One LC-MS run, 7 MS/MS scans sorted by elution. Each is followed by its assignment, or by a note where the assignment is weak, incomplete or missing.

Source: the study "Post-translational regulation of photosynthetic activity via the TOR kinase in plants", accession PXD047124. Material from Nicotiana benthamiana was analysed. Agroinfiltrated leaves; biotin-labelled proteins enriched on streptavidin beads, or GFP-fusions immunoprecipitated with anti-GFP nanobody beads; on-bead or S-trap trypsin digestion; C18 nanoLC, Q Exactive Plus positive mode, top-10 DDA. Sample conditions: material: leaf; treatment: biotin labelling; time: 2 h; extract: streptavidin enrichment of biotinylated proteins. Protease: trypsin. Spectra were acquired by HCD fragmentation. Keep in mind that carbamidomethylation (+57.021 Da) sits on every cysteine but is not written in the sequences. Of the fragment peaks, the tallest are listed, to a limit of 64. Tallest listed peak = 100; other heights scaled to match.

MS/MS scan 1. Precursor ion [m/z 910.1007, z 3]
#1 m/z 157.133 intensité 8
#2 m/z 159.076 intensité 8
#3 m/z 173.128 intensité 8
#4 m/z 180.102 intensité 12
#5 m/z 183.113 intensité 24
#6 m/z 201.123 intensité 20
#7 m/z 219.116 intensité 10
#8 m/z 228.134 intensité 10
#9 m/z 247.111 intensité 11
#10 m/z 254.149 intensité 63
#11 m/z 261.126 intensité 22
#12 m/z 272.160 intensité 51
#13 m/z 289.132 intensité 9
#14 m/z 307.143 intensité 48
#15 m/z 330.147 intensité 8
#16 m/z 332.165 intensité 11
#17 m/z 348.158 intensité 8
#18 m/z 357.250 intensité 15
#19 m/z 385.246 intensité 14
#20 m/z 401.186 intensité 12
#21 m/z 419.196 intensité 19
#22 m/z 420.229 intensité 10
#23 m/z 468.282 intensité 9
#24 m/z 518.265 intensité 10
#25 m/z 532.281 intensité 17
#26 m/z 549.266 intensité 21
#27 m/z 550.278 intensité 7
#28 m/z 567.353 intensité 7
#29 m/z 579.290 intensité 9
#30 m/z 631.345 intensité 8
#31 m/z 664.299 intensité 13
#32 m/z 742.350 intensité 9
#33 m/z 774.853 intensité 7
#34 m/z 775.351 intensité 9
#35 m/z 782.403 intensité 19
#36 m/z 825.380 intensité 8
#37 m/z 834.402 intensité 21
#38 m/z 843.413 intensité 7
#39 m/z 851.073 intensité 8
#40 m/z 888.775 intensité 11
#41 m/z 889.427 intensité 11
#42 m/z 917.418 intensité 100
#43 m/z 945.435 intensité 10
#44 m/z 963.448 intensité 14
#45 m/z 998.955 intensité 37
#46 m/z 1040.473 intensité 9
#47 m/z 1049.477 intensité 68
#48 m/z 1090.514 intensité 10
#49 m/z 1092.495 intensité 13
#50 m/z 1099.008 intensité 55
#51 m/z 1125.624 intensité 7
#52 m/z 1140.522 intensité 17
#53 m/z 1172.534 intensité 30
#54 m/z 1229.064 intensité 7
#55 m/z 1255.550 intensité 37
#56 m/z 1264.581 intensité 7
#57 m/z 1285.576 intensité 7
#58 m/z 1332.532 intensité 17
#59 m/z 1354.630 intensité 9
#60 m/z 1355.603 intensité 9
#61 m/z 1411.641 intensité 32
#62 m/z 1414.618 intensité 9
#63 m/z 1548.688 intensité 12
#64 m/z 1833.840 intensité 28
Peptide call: LAALM(diox)VTYPSTHGVYEEGIDEICK, medium, 75%; else LAAM(diox)LVTYPSTHGVYEEGIDEICK, very low, 10%; else none of these, very low, 15%
Ions assigned (top candidate): a2 (157.133), VT-CO internal (173.128), VT-H2O internal (183.113), VT internal (201.123), YP internal (261.126), y2-H2O (289.132), y2 (307.143), ALM(diox) internal (348.158), AALM(diox) internal (419.196), y3 (420.229), b5 (532.281), y4 (549.266), PSTHGV internal (579.290), b6 (631.345), y5 (664.299), y13 2+ (774.853), y13 2+ isotope (775.351), y14 2+ (825.380), y7 (834.402), y16 2+ (917.418), y8-H2O (945.435), y8 (963.448), y17 2+ (998.955), y18-H2O 2+ (1040.473), y18 2+ (1049.477), b20 2+ (1090.514), y9 (1092.495), y19 2+ (1099.008), y10 (1255.550), y11 (1354.630), y12 (1411.641), y13 (1548.688), y16 (1833.840)

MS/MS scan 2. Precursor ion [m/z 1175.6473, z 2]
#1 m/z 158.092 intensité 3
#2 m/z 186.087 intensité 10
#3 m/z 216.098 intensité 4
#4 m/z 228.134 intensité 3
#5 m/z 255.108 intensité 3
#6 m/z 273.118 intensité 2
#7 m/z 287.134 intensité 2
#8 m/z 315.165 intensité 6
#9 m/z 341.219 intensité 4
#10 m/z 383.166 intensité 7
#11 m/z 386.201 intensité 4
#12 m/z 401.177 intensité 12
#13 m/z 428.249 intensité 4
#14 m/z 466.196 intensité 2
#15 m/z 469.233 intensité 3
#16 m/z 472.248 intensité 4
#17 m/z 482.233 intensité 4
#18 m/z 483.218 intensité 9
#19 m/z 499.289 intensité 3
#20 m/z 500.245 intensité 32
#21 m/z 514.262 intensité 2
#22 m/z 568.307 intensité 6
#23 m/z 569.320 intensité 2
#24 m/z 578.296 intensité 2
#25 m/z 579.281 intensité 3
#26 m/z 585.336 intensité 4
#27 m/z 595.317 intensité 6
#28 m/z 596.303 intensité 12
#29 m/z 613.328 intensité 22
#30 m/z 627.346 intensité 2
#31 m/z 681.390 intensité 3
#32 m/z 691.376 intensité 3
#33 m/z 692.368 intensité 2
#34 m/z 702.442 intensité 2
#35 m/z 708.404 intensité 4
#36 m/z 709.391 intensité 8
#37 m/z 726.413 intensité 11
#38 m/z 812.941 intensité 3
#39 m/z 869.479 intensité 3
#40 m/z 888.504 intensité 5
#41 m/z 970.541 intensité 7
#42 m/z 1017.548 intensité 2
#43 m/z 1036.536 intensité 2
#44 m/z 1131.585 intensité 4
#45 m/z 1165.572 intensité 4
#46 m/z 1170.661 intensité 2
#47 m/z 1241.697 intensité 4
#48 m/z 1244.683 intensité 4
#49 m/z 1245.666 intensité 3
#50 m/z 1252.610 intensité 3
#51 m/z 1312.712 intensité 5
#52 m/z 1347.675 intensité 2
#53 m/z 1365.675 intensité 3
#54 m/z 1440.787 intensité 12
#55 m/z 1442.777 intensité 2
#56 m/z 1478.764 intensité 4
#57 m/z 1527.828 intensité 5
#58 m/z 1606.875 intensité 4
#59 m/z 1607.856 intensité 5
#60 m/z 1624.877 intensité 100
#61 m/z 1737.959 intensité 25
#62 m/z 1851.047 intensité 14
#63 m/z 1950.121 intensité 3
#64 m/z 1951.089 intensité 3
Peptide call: NASQVILPSPVLNEGELESLLK, high, 99%
Elemental formula: C104H176N26O35
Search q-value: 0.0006
Ions assigned: a2 (158.092), b2 (186.087), SQ internal (216.098), QV internal (228.134), b3-H2O (255.108), b3 (273.118), ASQ internal (287.134), SQV internal (315.165), QVI internal (341.219), b4-H2O (383.166), ASQV internal (386.201), b4 (401.177), SQVI internal (428.249), a5 (472.248), b5-H2O (482.233), b5-NH3 (483.218), b5 (500.245), a6 (585.336), b6-H2O (595.317), b6-NH3 (596.303), b6 (613.328), y6 (702.442), b7-H2O (708.404), b7-NH3 (709.391), b7 (726.413), y15 2+ (812.941), y16 2+ (869.479), y8 (888.504), y9 (1017.548), y10 (1131.585), y11 (1244.683), y13 (1440.787), y14 (1527.828), y15-H2O (1606.875), y15-NH3 (1607.856), y15 (1624.877), y16 (1737.959), y17 (1851.047), y18 (1950.121)

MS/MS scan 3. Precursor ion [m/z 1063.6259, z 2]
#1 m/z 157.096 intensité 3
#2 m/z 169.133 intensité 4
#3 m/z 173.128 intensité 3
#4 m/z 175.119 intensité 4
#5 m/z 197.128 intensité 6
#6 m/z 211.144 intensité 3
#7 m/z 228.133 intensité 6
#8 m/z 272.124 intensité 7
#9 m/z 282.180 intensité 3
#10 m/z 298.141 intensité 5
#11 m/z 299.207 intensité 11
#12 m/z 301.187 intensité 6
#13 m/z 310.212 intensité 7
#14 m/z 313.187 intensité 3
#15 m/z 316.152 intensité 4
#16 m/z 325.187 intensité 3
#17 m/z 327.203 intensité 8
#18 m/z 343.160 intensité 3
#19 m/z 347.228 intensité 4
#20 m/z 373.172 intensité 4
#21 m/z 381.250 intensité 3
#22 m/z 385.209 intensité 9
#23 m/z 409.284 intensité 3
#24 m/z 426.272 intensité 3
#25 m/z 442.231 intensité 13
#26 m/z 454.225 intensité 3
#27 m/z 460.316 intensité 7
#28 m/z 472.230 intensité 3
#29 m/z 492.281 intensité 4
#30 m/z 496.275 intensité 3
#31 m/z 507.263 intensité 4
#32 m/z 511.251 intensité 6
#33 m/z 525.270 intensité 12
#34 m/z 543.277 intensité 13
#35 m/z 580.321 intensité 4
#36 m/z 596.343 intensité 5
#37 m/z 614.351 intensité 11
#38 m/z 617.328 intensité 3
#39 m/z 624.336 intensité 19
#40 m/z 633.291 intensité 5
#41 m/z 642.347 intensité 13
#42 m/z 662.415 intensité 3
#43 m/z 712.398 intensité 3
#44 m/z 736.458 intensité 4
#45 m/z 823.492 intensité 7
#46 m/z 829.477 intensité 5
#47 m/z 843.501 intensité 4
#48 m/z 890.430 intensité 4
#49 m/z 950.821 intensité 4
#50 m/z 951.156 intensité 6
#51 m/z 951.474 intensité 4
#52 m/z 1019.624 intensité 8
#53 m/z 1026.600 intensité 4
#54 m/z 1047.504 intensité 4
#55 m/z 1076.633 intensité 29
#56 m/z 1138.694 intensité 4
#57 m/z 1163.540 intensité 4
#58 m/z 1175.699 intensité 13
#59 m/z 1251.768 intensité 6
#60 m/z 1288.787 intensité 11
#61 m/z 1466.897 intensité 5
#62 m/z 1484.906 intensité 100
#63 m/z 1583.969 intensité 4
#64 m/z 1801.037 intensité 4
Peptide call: GLGVDTVPVLVGPVSYLLLSK, high, 99%
Elemental formula: C100H168N22O28
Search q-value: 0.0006
Ions assigned: GV internal (157.096), VP-CO internal (169.133), VP internal (197.128), b3 (228.133), GVD internal (272.124), VDT-H2O internal (298.141), a4 (299.207), PVL internal (310.212), VDT internal (316.152), b4 (327.203), y3 (347.228), GVDT internal (373.172), LGVD internal (385.209), b5 (442.231), y4 (460.316), b6-H2O (525.270), b6 (543.277), a7 (614.351), b7-H2O (624.336), b7 (642.347), y6 (736.458), y7 (823.492), y9 (1019.624), y20-NH3 2+ (1026.600), y10 (1076.633), y11 (1175.699), y12 (1288.787), y14-H2O (1466.897), y14 (1484.906), y15 (1583.969)

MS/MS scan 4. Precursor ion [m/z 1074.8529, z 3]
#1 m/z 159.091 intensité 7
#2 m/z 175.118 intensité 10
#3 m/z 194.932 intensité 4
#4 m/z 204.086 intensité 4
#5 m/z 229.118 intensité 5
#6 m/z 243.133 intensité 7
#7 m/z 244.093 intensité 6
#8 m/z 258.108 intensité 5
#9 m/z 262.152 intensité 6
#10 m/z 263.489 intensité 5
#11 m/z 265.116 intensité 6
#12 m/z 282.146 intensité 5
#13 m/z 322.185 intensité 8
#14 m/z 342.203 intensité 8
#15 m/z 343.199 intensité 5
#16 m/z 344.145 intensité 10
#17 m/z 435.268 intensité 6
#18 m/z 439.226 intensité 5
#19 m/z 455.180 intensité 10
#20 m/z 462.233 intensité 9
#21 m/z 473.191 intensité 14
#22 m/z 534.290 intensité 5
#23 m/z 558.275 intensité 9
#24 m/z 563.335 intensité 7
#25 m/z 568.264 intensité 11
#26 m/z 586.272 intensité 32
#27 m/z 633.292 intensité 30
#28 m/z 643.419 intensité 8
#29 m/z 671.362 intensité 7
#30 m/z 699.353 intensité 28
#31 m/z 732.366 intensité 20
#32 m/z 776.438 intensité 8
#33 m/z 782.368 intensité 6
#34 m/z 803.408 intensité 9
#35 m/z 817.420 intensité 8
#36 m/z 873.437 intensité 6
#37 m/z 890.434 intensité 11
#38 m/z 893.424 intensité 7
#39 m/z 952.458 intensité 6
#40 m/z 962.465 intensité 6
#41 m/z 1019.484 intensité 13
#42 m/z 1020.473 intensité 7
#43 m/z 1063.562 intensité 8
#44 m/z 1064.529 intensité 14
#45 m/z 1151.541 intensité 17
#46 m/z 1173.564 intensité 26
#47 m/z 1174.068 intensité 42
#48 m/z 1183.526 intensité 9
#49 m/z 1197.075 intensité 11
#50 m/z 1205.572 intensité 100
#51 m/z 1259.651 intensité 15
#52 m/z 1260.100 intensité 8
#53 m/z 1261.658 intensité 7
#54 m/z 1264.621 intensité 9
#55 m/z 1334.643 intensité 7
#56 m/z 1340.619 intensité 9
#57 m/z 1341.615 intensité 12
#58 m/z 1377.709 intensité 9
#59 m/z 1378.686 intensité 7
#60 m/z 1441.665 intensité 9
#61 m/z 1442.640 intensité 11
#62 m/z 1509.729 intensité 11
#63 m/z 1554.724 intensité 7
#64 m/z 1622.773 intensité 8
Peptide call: ELDDIIIPPSPVM(ox)YLDDSETWNVQLFR picked at isotope +1, medium, 80%; else none of these, very low, 20%
Ions assigned: Imm-W (159.091), y1 (175.118), b2 (243.133), PPS internal (282.146), y2 (322.185), DII internal (342.203), LDD internal (344.145), y3 (435.268), b4-H2O (455.180), b4 (473.191), a5 (558.275), y4 (563.335), b5-H2O (568.264), b5 (586.272), a6 (671.362), b6 (699.353), y6 (776.438), y14 2+ (893.424), y8 (1063.562), y20-CH4SO 2+ (1173.564), y20-CH4SO 2+ isotope (1174.068), y20 2+ (1205.572), y13 (1622.773)

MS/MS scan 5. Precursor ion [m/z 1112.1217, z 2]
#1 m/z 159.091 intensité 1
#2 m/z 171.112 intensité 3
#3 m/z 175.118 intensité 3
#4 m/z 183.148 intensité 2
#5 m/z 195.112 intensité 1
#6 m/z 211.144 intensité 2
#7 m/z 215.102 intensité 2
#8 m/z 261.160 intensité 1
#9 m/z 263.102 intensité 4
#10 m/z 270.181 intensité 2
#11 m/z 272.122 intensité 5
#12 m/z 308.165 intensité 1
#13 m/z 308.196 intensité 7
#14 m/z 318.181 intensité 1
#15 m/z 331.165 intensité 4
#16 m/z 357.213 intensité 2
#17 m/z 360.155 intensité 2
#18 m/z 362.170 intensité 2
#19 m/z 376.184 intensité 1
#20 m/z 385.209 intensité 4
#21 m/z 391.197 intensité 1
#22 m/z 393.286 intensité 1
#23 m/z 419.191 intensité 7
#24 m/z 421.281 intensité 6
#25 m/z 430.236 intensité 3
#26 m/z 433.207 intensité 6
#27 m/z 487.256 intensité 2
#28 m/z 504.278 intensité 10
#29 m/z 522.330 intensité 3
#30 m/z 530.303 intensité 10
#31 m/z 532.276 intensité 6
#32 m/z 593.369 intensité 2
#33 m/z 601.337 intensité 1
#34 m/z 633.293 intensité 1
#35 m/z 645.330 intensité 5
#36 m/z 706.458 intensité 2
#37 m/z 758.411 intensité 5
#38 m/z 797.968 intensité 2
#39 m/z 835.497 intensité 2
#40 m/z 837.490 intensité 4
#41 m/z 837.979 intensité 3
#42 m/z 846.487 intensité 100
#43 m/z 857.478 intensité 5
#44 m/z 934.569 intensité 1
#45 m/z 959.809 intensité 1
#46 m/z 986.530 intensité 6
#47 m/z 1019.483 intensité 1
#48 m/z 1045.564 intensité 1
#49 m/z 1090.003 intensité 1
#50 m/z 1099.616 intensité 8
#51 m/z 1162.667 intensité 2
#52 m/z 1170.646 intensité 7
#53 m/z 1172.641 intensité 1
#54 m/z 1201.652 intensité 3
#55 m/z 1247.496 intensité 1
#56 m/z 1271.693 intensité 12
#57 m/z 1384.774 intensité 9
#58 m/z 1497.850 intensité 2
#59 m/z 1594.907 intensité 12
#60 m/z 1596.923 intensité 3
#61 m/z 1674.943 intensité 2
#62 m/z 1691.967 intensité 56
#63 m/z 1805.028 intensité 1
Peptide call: FDVGLPPILTALEVLDNQIR, medium, 75%; else none of these, very low, 25%
Ions assigned: GL internal (171.112), y1 (175.118), LP-CO internal (183.148), PP internal (195.112), LP internal (211.144), DV internal (215.102), b2 (263.102), VGL internal (270.181), DVG internal (272.122), LPP internal (308.196), b3 (362.170), DVGL internal (385.209), a4 (391.197), b4 (419.191), LPPI internal (421.281), a5 (504.278), PPILT internal (522.330), y4 (530.303), b5 (532.276), y5 (645.330), y6 (758.411), y15-NH3 2+ (837.979), y15 2+ (846.487), y7 (857.478), y8 (986.530), y9 (1099.616), y10 (1170.646), y11 (1271.693), y12 (1384.774), y13 (1497.850), y14 (1594.907), y15-NH3 (1674.943), y15 (1691.967)

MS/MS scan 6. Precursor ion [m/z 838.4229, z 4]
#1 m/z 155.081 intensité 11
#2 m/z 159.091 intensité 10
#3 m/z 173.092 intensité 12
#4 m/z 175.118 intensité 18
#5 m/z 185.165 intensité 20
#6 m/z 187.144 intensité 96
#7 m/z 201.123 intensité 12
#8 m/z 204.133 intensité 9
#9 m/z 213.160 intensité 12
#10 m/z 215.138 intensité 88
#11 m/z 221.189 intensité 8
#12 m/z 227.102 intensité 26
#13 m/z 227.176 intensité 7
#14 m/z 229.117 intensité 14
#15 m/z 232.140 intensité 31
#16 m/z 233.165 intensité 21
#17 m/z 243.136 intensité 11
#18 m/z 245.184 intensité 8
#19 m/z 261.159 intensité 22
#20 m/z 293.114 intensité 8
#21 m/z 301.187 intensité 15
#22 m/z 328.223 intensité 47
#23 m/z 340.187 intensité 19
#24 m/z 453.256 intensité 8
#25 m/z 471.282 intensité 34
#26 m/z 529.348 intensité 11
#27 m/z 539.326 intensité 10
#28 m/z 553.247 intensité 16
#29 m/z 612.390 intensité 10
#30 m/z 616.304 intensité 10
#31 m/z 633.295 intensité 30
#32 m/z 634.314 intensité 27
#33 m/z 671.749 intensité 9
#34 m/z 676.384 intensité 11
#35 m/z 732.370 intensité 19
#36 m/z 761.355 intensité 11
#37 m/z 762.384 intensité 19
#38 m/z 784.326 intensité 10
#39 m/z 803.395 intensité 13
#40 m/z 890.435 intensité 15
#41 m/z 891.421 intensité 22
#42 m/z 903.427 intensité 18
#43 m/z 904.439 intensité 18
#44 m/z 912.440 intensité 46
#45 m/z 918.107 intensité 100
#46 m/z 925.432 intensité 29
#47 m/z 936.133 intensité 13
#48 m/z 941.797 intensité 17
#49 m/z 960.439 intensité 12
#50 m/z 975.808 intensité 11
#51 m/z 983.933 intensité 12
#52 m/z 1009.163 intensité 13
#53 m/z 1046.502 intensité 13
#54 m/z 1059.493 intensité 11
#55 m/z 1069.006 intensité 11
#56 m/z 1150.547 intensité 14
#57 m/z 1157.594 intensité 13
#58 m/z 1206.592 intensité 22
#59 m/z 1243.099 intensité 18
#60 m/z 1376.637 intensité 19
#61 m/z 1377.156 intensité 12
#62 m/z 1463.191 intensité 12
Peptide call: TLLVTAPGLGQYISGAILFEETLYQSTVDGR and a calcium ion in place of two protons (+37.947 Da), position not fixed by the fragments, low, 40%; else none of these, low, 60%
Ions assigned: y1 (175.118), a2 (187.144), b2 (215.138), y2 (232.140), b3 (328.223), y6-H2O (616.304), y6 (634.314), y7 (762.384), y8 (925.432), y17-NH3 2+ (960.439), y19 2+ (1069.006), y20 2+ (1150.547), y22 2+ (1243.099), y25 2+ (1376.637)

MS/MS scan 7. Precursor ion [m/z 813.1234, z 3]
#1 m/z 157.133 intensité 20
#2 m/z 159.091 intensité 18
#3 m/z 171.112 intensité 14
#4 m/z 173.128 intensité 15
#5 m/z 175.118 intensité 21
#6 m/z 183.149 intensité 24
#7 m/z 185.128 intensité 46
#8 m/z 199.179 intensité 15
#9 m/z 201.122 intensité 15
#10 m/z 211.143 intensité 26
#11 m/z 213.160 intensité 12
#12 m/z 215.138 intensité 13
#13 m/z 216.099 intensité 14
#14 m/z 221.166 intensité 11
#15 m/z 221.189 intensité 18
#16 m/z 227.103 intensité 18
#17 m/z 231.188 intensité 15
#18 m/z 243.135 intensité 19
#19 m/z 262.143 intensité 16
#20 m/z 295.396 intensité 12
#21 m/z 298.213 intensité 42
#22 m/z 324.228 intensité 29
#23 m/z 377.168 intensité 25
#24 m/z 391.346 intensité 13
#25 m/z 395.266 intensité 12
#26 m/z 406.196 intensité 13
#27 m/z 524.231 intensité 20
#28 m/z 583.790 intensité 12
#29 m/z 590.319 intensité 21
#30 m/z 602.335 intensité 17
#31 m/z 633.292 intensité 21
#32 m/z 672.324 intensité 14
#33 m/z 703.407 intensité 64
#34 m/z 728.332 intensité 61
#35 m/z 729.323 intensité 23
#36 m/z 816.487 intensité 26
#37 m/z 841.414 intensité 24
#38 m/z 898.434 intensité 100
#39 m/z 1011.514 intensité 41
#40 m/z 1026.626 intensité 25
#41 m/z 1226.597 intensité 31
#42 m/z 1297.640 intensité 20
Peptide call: LAIIEYIPLLASQLGIGFFDDK picked at isotope +1, high, 99%
Elemental formula: C117H182N24O32
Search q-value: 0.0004
Ions assigned: a2 (157.133), LG internal (171.112), IP-CO internal (183.149), b2 (185.128), IP internal (211.143), IE-CO internal (215.138), SQ internal (216.099), IE internal (243.135), y2 (262.143), b3 (298.213), IPL internal (324.228), y3 (377.168), PLLA internal (395.266), IEY internal (406.196), y4 (524.231), b6 (703.407), y6 (728.332), b7 (816.487), y7 (841.414), y8 (898.434), y9 (1011.514), b9 (1026.626), y11 (1226.597), y12 (1297.640)